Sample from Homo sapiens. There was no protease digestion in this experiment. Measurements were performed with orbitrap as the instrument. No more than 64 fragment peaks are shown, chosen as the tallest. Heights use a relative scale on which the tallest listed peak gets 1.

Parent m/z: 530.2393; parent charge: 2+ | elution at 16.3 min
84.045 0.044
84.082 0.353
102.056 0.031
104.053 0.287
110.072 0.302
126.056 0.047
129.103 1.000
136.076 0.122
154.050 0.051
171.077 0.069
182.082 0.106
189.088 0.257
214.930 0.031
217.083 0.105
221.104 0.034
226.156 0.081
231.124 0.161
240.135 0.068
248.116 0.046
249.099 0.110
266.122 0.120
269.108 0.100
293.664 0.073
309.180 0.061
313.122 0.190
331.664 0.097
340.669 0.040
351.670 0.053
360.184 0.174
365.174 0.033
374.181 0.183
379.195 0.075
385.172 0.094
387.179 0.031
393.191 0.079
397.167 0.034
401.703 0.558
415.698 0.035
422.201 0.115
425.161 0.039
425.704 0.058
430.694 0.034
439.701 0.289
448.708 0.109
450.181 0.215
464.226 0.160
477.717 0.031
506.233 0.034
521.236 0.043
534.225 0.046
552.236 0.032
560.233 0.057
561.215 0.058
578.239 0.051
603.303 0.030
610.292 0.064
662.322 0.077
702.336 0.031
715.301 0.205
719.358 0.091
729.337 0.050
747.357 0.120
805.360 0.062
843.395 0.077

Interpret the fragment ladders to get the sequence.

The precursor at m/z 530.2393 with charge 2+ has a neutral mass of 1058.464 Da.

Take water plus a proton (19.018) as the start and read the y series from the C-terminus:
y1 182.082: +163.064 = Y
y2 313.122: +131.040 = M
y3 450.181: +137.059 = H
y4 578.239: +128.058 = Q
y5 715.301: +137.062 = H
y6 843.395: +128.094 = K
From the final y ion to the full peptide (MH+): 216.08 = a mass that would fit C + L/I, or D + T, or E + S

b ladder (N-terminus first), start = proton (1.007):
b2 217.083: +216.076 = a mass that would fit C + L/I, or D + T, or E + S
b(n) 610.292: +393.209 = a gap that this step does not resolve
b(n) 747.357: +137.065 = H
Last b ion to MH+ minus water: 294.10 = a mass that would fit F + M(+15.99), or M + Y

From these steps alone: {216.076}KHQHMY.

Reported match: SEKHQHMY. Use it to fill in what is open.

The gap of 216.076 is SE, calculated 216.075.
Its calculated mass is 1058.460 Da, and the precursor gives 1058.464.

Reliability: very strong
Identified fragments:
imm. K-NH3	84.082
imm. H	110.072
b7^2	439.701
imm. M	104.053
a2	189.088
y3	450.181
y5	715.301
y2	313.122
b6^2	374.181
b4-H2O	464.226
imm. Y	136.076
b6	747.357
y6^2	422.201
y1	182.082
b2	217.083
internal HM	269.108
a6	719.358
y6	843.395
b5	610.292
y4-NH3	561.215
y4-H2O	560.233
y4	578.239
b6-H2O	729.337
internal HQHM	534.225
imm. E-H2O	84.045
prec-H2O^2	521.236
internal QHM	397.167
b7-H2O^2	430.694
b6-H2O^2	365.174
y7-H2O^2	477.717
imm. E	102.056